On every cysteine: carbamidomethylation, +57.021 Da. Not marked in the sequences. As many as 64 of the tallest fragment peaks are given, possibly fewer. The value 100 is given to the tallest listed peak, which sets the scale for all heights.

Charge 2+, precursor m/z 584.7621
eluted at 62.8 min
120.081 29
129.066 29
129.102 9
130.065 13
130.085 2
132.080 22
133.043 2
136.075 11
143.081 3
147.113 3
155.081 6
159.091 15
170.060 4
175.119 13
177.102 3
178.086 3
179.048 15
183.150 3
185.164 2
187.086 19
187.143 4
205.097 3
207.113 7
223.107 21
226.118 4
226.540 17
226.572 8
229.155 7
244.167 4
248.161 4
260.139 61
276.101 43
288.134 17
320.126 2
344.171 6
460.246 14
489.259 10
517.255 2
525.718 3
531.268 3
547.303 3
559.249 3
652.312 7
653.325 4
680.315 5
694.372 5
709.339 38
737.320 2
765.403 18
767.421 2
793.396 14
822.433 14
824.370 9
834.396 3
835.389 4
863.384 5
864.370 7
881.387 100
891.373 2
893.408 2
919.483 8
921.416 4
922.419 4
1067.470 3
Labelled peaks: 129.066 = internal-GA; 136.075 = immonium Y; 159.091 = immonium W; 175.119 = y1; 260.139 = a2; 288.134 = b2; 344.171 = y2-NH3; 489.259 = y4; 525.718 = y9-NH3(2+); 652.312 = y5; 709.339 = y6; 824.370 = y7; 863.384 = y8-H2O; 864.370 = y8-NH3; 881.387 = y8; 1067.470 = y9
Candidate sequences:
1. TWGDGYGAWR, 0.99
Molecular formula: C54H69N15O15 | Explained intensity: 47% | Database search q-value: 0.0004 | Species: Fervidobacterium changbaicum | Termini: one end was not made by the enzyme

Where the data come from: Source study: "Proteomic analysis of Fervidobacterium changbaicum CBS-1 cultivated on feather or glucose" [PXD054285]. The sample was sourced from Fervidobacterium changbaicum. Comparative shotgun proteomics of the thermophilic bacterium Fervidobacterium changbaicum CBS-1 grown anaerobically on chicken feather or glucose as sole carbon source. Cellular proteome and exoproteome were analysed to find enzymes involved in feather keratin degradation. Sample details: strain: CBS-1; genome: CP026721. Protein digestion was performed with trypsin. Acquired on Orbitrap Exploris 480.